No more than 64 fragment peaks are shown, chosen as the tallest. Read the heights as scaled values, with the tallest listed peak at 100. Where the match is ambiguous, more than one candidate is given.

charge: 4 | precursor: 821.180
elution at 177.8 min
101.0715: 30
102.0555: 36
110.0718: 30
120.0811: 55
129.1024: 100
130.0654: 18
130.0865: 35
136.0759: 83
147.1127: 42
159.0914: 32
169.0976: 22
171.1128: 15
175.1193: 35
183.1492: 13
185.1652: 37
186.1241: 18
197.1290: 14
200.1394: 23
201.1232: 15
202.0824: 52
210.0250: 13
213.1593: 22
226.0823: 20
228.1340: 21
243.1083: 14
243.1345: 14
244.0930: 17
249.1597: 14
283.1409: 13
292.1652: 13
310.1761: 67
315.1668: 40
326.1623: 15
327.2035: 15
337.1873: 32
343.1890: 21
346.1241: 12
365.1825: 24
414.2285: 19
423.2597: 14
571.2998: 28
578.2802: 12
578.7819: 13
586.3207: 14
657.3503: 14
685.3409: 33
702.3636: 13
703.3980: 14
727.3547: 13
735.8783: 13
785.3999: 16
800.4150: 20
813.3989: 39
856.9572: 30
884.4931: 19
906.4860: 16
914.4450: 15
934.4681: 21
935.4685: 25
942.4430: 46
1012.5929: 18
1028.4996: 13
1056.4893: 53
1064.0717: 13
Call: WRVENQENVSNLVIEDTELKQVAYIYK as its M+1 isotope
Chance of being right: 0.85
Alternative assignments: WRVENQENVSN(deam)LVIEDTELKQVAYIYK, probability 0.05
Modified residues: none | Monoisotopic mass: 3279.6776 Da | Share of listed intensity explained: 56% | Bond coverage: 15 of 26 | Organism: Homo sapiens
Fragment assignments (top candidate): 147.1127: y1, 310.1761: y2, 423.2597: y3, 586.3207: y4, 884.4931: y7, 800.4150: y13++, 856.9572: y14++, 906.4860: y15++, 343.1890: b2, 571.2998: b4, 685.3409: b5, 813.3989: b6, 942.4430: b7, 1056.4893: b8, 578.2802: b9++, 129.1024: y1-H2O, 130.0865: y1-NH3, 292.1652: y2-H2O, 326.1623: b2-NH3, 657.3503: a5, 785.3999: a6, 914.4450: a7, 315.1668: internal SNL, 327.2035: internal NLV, 346.1241: internal EDT, 101.0715: imm(Q), 102.0555: imm(E), 136.0759: imm(Y), 159.0914: imm(W), 578.7819: b9++ iso1

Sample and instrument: The sample was taken from Homo sapiens. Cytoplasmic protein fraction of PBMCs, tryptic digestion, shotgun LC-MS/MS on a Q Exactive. Recorded for this sample: material: peripheral blood mononuclear cells; treatment: inflammatory stimulation; extract: cytoplasmic protein fraction; method: Q Exactive, shotgun LC-MS/MS. The proteins had been digested by trypsin. Tandem mass spectra were obtained by HCD.